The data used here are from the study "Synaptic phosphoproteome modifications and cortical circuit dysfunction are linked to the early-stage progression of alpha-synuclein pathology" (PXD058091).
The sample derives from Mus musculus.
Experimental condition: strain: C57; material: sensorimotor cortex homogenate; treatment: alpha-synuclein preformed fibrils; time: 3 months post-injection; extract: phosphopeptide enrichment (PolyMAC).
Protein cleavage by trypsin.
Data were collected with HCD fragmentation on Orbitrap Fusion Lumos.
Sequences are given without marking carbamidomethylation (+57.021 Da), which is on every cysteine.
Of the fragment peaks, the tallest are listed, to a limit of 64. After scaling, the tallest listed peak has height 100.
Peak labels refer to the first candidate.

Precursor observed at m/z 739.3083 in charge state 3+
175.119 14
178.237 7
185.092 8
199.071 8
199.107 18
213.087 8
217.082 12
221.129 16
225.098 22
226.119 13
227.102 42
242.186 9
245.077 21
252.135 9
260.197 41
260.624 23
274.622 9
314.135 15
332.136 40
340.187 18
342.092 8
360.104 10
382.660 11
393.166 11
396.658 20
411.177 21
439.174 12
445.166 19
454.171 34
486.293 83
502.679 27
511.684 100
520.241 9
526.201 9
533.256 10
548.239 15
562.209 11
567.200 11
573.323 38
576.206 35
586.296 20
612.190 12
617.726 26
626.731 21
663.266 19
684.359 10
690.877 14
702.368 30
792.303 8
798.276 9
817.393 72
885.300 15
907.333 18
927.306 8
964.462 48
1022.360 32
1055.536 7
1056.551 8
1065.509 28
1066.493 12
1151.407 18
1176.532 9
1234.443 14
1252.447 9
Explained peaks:
y2 +LK: 260.20
y4 +PE: 486.29
y5 +S: 573.32
y6 +E: 702.37
y7 +D: 817.39
y8 +F: 964.46
y9 +T: 1065.51
y9++: 533.26
b2 +HS: 225.10
b3 +W: 411.18
b4 +H: 548.24
b4++: 274.62
b5 +D: 663.27
b5++: 332.14
b6 +E: 792.30
b6++: 396.66
b7 +D: 907.33
b7++: 454.17
b8 +D: 1022.36
b8++: 511.68
b9 +E: 1151.41
b9++: 576.21
b10 +T: 1252.45
b10++: 626.73
y2-H2O: 242.19
y6-H2O: 684.36
y10-H2O: 1176.53
b3-H2O: 393.17
b7-H2O++: 445.17
b8-H2O++: 502.68
b9-H2O++: 567.20
b10-H2O: 1234.44
b10-H2O++: 617.73
a4: 520.24
internal SP: 185.09
internal ES-H2O: 199.07
internal PE-CO: 199.11
internal ES: 217.08
internal PE: 227.10
internal DE: 245.08
internal ESP: 314.14
internal PEL: 340.19
internal DED-H2O: 342.09
internal DED: 360.10
internal WHD: 439.17
internal SWHD: 526.20
Proposed peptide: HSWHDEDDETFDESPELK
Match confidence: 99%
Molecular formula: C95H130N24O38; Precursor error: +2.4 ppm; Explained intensity: 83%; Cleavages seen: 14 of 17; Source protein: Protein piccolo (Pclo, Q9QYX7); Position in protein: 1562-1579; Taxon: Mus musculus